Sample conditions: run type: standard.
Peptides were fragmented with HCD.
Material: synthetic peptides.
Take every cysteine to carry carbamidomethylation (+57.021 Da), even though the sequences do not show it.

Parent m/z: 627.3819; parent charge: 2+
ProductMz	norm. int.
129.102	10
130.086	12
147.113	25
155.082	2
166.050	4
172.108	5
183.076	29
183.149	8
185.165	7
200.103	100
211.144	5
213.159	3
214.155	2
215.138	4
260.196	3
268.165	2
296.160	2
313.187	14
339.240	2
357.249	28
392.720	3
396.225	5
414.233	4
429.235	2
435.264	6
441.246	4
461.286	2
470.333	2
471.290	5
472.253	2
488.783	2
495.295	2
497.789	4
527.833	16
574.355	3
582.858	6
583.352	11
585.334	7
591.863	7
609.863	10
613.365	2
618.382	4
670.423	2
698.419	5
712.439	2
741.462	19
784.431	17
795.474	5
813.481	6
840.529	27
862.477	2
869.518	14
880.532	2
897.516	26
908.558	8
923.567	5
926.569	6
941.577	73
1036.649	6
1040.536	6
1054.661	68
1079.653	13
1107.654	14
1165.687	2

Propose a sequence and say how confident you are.
#1 AQLTVDRIPIK (99%)

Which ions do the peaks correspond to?
y1 +K (147.113); y2 +I (260.196); y3 +P (357.249); y4 +I (470.333); y6 +DR (741.462); y7 +V (840.529); y8 +T (941.577); y8++ (471.290); y9 +L (1054.661); y9++ (527.833); y10++ +Q (591.863); b2 +AQ (200.103); b3 +L (313.187); b4 +T (414.233); b7 +VDR (784.431); b7++ (392.720); b8 +I (897.516); b9++ +P (497.789); b10 +I (1107.654); y1-H2O (129.102); y1-NH3 (130.086); y3-H2O (339.240); y8-H2O (923.567); y9-H2O (1036.649); y10-NH3 (1165.687); y10-H2O++ (582.858); y10-NH3++ (583.352); b2-NH3 (183.076); b3-NH3 (296.160); b4-H2O (396.225); b5-H2O (495.295); b9-H2O++ (488.783); a2 (172.108); a8 (869.518); a10 (1079.653); precursor-H2O++ (618.382); internal-IP-CO (183.149); internal-IP (211.144); internal-LT (215.138); internal-LTVD (429.235); internal-TVDR (472.253)

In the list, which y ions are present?
y1, y2, y3, y4, y6, y7, y8, y9 and y10.

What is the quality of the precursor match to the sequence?
The calculated m/z equals 627.3824; accordingly, the error equals -0.9 ppm.

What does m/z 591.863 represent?
m/z 591.863, ion y10++, the last 10 residues (QLTVDRIPIK), charge 2+.

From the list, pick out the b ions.
b2, b3, b4, b7, b8, b9 and b10.